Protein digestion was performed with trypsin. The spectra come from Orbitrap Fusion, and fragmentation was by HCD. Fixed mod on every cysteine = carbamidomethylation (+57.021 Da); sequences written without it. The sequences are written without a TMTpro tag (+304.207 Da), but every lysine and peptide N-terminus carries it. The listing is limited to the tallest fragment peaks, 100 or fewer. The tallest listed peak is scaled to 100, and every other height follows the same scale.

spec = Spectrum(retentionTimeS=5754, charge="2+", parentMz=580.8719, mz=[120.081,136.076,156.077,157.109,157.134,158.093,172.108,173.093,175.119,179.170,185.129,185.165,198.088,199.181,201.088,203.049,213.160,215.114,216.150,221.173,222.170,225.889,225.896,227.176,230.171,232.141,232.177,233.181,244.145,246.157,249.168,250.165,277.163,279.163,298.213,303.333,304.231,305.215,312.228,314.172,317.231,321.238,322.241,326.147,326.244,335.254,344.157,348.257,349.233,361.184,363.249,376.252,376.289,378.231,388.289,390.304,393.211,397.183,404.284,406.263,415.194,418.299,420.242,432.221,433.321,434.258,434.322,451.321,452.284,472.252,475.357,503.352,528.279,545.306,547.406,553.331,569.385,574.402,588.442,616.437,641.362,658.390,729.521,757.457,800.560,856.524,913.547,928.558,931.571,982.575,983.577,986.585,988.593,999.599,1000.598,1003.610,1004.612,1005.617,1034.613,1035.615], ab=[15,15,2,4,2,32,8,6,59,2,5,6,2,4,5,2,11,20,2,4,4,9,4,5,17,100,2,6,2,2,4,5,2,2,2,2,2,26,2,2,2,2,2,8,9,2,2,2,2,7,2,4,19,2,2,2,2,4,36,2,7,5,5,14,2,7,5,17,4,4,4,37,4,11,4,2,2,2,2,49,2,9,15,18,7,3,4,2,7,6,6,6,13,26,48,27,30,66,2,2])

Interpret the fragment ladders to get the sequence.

Precursor neutral mass is 1159.729 Da (m/z 580.8719, charge state 2+).

y series read C-terminus first; origin at water plus a proton (19.018):
y1 175.119: +156.101 = R
y2 232.141: +57.022 = G
y3 361.184: +129.043 = E
y4 432.221: +71.037 = A
y5 545.306: +113.085 = L/I
y6 658.390: +113.084 = L/I
y7 757.457: +99.067 = V
Mass difference, last y ion to MH+: 403.28 = V with the terminal +304.21

b ions: N-terminus first, starting mass one proton (1.007):
b1 404.284: +403.277 = V with the terminal +304.21
b2 503.352: +99.068 = V
b3 616.437: +113.085 = L/I
b4 729.521: +113.084 = L/I
b5 800.560: +71.039 = A
Interval from the last b ion to the full peptide (MH+ less H2O): 342.17 = maybe R + W; order not shown

The peptide comes out as VVLLAEGR, calculated mass 1159.725 Da. The steps do not tell L from I, so the letters chosen there are not shown by the ladders.

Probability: 90%
Alternatives: VVILAEGR (10%)
Peak identities under the best match: 157.109 -> y1-H2O | 157.134 -> LA-CO internal | 158.093 -> y1-NH3 | 173.093 -> AE-CO internal | 175.119 -> y1 | 185.129 -> LA internal | 185.165 -> VL-CO internal | 199.181 -> LL-CO internal | 201.088 -> AE internal | 213.160 -> VL internal | 215.114 -> y2-NH3 | 227.176 -> LL internal | 232.141 -> y2 | 298.213 -> LLA internal | 305.215 -> tag ion | 314.172 -> LAE internal | 326.244 -> VLL internal | 344.157 -> y3-NH3 | 361.184 -> y3 | 376.289 -> a1 | 404.284 -> b1 | 415.194 -> y4-NH3 | 432.221 -> y4 | 475.357 -> a2 | 503.352 -> b2 | 528.279 -> y5-NH3 | 545.306 -> y5 | 588.442 -> a3 | 616.437 -> b3 | 641.362 -> y6-NH3 | 658.390 -> y6 | 729.521 -> b4 | 757.457 -> y7 | 800.560 -> b5